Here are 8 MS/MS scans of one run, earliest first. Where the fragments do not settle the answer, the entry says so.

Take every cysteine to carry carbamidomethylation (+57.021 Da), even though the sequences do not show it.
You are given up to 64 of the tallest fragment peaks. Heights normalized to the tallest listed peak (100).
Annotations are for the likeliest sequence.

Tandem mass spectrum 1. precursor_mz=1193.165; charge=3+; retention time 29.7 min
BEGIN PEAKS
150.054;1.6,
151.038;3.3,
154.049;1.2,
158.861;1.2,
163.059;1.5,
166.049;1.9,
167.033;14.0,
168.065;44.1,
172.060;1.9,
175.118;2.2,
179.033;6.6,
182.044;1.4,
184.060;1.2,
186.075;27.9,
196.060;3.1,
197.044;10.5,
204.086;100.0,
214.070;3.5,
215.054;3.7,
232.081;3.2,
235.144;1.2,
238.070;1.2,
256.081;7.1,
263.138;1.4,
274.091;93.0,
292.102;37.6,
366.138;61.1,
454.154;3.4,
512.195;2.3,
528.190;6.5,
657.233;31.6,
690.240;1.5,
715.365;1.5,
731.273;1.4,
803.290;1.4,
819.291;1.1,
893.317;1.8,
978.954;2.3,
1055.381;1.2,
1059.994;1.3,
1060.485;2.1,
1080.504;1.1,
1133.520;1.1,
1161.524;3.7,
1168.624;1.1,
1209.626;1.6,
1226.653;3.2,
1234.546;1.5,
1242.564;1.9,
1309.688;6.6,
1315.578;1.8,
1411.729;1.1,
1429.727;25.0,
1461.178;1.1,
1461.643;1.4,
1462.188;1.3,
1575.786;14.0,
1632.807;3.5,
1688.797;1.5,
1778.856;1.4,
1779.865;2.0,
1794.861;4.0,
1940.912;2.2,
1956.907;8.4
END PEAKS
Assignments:
* 204.086 = HexNAc
* 274.091 = NeuAc-H2O
* 366.138 = HexHexNAc
* 168.065 = HexNAc-2H2O
* 292.102 = NeuAc
* 657.233 = HexHexNAcNeuAc
* 186.075 = HexNAc-H2O
* 1429.727 = Y1
* 1575.786 = Y1+Fuc
* 1956.907 = Y4
* 528.190 = Hex2HexNAc
* 1794.861 = Y3
* 1632.807 = Y2
* 1226.653 = Y0
* 978.954 = Y4++
* 512.195 = HexHexNAcFuc
* 175.118 = y1
* 1779.865 = Y2+Fuc isotope
* 715.365 = Y1++
* 1778.856 = Y2+Fuc
* 263.138 = b2
* 1059.994 = Y5++
* 235.144 = a2
Proposed peptide: VYVYALN[+2350.8304]QTR
Probability correct: 90%
Alternatives: n/a

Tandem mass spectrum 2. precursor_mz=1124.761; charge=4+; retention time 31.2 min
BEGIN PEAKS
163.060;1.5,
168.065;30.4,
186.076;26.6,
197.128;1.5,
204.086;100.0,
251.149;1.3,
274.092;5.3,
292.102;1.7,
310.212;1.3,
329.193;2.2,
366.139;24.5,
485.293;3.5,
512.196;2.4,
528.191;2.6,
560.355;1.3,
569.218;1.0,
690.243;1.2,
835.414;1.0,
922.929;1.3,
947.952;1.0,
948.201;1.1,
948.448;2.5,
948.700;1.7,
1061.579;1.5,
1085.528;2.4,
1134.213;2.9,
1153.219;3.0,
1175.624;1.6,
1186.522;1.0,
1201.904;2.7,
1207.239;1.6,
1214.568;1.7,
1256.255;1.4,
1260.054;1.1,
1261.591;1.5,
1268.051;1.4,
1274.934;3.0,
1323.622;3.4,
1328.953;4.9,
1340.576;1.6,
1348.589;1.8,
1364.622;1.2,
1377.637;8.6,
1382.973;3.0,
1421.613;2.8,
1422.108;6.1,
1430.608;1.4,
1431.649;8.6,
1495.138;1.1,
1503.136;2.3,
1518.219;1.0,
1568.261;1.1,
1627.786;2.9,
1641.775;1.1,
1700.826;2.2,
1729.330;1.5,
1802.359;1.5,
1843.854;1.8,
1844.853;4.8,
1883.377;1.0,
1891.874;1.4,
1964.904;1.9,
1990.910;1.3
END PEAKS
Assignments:
* 204.086 = HexNAc
* 168.065 = HexNAc-2H2O
* 186.076 = HexNAc-H2O
* 366.139 = HexHexNAc
* 485.293 = y4
* 1153.219 = Y2+++
* 1134.213 = Y1+Fuc+++
* 1627.786 = Y1++
* 1201.904 = Y2+Fuc+++
* 528.191 = Hex2HexNAc
* 512.196 = HexHexNAcFuc
* 1085.528 = Y1+++
* 329.193 = y3
* 1700.826 = Y1+Fuc++
* 1207.239 = Y3+++
* 1175.624 = b10
* 1061.579 = b9
* 197.128 = b2
* 1802.359 = Y2+Fuc++
* 1729.330 = Y2++
* 251.149 = int(LH)
* 1990.910 = y18
* 560.355 = b5
* 310.212 = b3
* 835.414 = b7
Proposed peptide: VPLLHCDLINPGAQNISNCTYADRPGR, glycosylated (about 1445 Da of glycan, composition uncertain)
Probability correct: 90%
Alternatives: n/a

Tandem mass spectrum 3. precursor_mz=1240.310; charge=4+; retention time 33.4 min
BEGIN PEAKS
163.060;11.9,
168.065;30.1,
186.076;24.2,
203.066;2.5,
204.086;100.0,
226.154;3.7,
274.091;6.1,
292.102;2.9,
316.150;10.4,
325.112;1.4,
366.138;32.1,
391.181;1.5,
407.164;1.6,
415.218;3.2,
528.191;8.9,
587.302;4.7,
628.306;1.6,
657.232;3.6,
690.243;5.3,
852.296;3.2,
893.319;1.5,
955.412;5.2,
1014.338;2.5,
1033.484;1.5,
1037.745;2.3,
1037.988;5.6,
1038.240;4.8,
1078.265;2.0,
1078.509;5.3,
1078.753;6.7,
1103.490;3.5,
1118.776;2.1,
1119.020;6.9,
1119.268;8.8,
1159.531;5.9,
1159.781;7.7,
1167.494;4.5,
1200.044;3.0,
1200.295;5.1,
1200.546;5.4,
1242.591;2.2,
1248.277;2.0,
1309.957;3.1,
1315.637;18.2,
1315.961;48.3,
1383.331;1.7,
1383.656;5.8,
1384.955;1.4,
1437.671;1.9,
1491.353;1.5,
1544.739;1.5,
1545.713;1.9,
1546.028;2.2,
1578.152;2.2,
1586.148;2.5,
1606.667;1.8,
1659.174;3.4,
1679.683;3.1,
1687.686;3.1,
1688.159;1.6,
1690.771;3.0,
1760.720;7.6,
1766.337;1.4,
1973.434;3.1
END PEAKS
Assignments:
* 204.086 = HexNAc
* 366.138 = HexHexNAc
* 168.065 = HexNAc-2H2O
* 186.076 = HexNAc-H2O
* 316.150 = b3
* 528.191 = Hex2HexNAc
* 1037.988 = Y2++++ isotope
* 1038.240 = Y2++++ 2nd isotope
* 587.302 = y5
* 226.154 = int(PK)
* 1103.490 = y10
* 415.218 = b4
* 1690.771 = b15
* 203.066 = b2
* 1037.745 = Y2++++
* 1491.353 = Y4+++
* 391.181 = y3
Proposed peptide: SDLVNEEATGQFHVYPELPKPSISSNNSNPVEDK carrying about 1216 Da of N-glycan of unsettled composition
Probability correct: 90%
Alternatives: n/a

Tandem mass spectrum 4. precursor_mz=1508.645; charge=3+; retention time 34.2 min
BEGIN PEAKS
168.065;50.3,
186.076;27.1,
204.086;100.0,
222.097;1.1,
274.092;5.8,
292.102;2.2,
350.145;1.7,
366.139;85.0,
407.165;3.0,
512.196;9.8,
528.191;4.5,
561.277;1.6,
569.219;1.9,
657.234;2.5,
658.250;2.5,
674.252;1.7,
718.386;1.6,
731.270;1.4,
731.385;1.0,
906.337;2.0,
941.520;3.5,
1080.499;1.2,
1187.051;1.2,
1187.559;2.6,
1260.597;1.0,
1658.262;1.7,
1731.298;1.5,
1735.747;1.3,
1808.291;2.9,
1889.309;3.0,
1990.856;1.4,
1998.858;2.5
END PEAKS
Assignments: no ion series assigned
Proposed peptide: no peptide assigned

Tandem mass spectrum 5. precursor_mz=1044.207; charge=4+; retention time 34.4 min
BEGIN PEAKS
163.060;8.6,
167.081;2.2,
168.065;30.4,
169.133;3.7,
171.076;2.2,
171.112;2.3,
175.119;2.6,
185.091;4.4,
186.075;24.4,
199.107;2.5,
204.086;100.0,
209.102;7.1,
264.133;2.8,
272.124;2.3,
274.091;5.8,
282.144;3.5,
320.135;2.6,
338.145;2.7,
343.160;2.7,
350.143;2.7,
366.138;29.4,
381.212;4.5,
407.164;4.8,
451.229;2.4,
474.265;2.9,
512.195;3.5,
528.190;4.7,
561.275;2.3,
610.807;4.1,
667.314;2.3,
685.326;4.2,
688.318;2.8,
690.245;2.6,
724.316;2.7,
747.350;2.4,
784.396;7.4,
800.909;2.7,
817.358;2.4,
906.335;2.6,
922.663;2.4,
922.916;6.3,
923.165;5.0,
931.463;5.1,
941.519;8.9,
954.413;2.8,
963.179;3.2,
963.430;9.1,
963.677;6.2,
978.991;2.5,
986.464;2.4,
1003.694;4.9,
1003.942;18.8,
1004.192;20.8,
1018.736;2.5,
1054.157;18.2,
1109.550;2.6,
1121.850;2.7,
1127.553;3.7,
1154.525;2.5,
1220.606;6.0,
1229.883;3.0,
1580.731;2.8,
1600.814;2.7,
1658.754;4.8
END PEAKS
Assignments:
* 204.086 = HexNAc
* 168.065 = HexNAc-2H2O
* 366.138 = HexHexNAc
* 186.075 = HexNAc-H2O
* 1054.157 = Y1+++
* 963.430 = Y5++++ isotope
* 784.396 = b7
* 209.102 = b2
* 922.916 = Y4++++ isotope
* 963.677 = Y5++++ 2nd isotope
* 931.463 = b8
* 923.165 = Y4++++ 2nd isotope
* 528.190 = Hex2HexNAc
* 685.326 = b6
* 963.179 = Y5++++
* 1229.883 = Y4+++
* 954.413 = y8
* 1580.731 = Y1++
* 688.318 = y6
* 1121.850 = Y2+++
* 338.145 = b3
* 175.119 = y1
* 320.135 = b3-H2O
* 1154.525 = y10
* 817.358 = y7
* 986.464 = Y0+++
* 451.229 = b4
* 922.663 = Y4++++
* 272.124 = int(DGV)
* 667.314 = b6-H2O
Proposed peptide: HAELSFVFLTDGVTGNDSLHESAHSMR plus an N-glycan near 1216 Da; its composition is open
Probability correct: 90%
Alternatives: n/a

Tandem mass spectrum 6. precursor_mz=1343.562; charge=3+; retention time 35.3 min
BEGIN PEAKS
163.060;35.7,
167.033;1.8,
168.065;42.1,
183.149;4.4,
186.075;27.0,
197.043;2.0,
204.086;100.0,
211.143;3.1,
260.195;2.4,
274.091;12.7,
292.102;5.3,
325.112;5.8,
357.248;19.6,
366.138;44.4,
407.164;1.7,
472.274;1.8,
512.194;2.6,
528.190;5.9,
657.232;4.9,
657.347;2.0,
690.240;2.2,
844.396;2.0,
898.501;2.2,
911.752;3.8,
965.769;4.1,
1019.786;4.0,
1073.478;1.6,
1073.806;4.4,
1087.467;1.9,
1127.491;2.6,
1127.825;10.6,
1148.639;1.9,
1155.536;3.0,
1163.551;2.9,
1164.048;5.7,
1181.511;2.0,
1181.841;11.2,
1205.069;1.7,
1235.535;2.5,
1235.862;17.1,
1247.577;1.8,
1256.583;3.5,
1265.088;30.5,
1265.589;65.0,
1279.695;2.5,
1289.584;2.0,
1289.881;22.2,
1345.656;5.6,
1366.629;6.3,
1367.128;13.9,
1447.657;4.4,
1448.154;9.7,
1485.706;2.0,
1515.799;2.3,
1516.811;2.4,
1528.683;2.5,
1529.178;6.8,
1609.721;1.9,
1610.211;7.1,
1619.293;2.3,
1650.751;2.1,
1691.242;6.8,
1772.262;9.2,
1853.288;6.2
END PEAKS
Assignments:
* 204.086 = HexNAc
* 1265.589 = Y1++ isotope
* 366.138 = HexHexNAc
* 168.065 = HexNAc-2H2O
* 1265.088 = Y1++
* 186.075 = HexNAc-H2O
* 357.248 = y3
* 1367.128 = Y2++ isotope
* 1448.154 = Y3++ isotope
* 1610.211 = Y5++ isotope
* 1529.178 = Y4++ isotope
* 1366.629 = Y2++
* 528.190 = Hex2HexNAc
* 1164.048 = Y0++ isotope
* 1073.806 = Y5+++ isotope
* 183.149 = int(PL-CO)
* 1447.657 = Y3++
* 211.143 = int(PL)
* 1163.551 = Y0++
* 1528.683 = Y4++
* 1279.695 = y11
* 260.195 = y2
* 1516.811 = y13 isotope
* 1515.799 = y13
* 898.501 = y8
* 657.347 = y6
* 1609.721 = Y5++
* 1148.639 = y10
* 472.274 = y4
* 1073.478 = Y5+++
Proposed peptide: YGNMTEDHVMHLLQNADPLK with an N-glycan of about 1703 Da, composition not settled
Probability correct: 90%
Alternatives: n/a

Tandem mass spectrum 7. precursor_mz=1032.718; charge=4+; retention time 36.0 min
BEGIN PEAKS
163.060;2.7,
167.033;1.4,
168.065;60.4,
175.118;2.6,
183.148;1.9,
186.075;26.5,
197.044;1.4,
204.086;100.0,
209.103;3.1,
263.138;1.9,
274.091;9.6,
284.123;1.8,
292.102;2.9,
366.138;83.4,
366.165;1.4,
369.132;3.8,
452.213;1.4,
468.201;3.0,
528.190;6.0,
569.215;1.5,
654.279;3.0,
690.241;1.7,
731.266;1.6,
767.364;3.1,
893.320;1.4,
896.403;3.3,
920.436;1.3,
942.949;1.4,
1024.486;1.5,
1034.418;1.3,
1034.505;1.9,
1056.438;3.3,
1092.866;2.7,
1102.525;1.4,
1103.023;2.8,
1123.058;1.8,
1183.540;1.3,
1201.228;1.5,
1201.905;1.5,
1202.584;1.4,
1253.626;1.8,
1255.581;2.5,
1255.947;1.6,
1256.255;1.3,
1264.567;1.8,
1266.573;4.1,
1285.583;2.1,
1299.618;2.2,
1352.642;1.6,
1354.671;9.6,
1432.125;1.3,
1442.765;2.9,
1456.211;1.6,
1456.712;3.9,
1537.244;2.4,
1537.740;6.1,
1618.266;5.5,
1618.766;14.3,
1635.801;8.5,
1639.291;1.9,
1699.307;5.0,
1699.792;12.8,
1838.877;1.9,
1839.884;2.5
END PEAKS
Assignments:
* 204.086 = HexNAc
* 366.138 = HexHexNAc
* 168.065 = HexNAc-2H2O
* 186.075 = HexNAc-H2O
* 1618.766 = Y4++ isotope
* 1354.671 = Y1++
* 1537.740 = Y3++ isotope
* 528.190 = Hex2HexNAc
* 1618.266 = Y4++
* 1266.573 = b10
* 1456.712 = Y2++ isotope
* 369.132 = b3
* 896.403 = b7
* 1056.438 = b8
* 209.103 = b2
* 767.364 = b6
* 468.201 = b4
* 654.279 = b5
* 1537.244 = Y3++
* 284.123 = int(PDA)
* 1456.211 = Y2++
Proposed peptide: AHCVWLECPIPDAPVVTNVTVK plus an N-glycan near 1623 Da; its composition is open
Probability correct: 90%
Alternatives: n/a

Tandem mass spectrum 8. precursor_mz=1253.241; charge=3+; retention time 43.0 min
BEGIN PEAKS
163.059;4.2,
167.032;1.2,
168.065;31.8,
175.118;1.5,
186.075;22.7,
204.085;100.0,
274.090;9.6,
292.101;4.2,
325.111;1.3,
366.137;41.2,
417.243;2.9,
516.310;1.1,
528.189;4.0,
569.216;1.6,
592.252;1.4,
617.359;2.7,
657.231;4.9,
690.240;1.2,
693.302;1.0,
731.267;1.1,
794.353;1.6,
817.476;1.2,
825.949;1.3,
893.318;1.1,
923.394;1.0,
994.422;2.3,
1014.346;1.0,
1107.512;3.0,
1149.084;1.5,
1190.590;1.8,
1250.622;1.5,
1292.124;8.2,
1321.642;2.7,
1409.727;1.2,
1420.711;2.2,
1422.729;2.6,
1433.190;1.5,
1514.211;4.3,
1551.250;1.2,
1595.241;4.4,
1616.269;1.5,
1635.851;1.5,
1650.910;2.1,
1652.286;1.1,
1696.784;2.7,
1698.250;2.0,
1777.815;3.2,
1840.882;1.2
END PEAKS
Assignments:
* 204.085 = HexNAc
* 366.137 = HexHexNAc
* 168.065 = HexNAc-2H2O
* 186.075 = HexNAc-H2O
* 528.189 = Hex2HexNAc
* 1107.512 = y10
* 1321.642 = y12
* 994.422 = y9
* 1420.711 = y13
* 794.353 = y7
* 1250.622 = Y2++
* 1149.084 = Y1++
* 592.252 = y5
* 923.394 = y8
* 693.302 = y6
Proposed peptide: FVNVTIVTILAETTSDNEK plus an N-glycan near 1664 Da; its composition is open
Probability correct: 90%
Alternatives: n/a

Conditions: Protease for the digest: trypsin. Fragmented using HCD.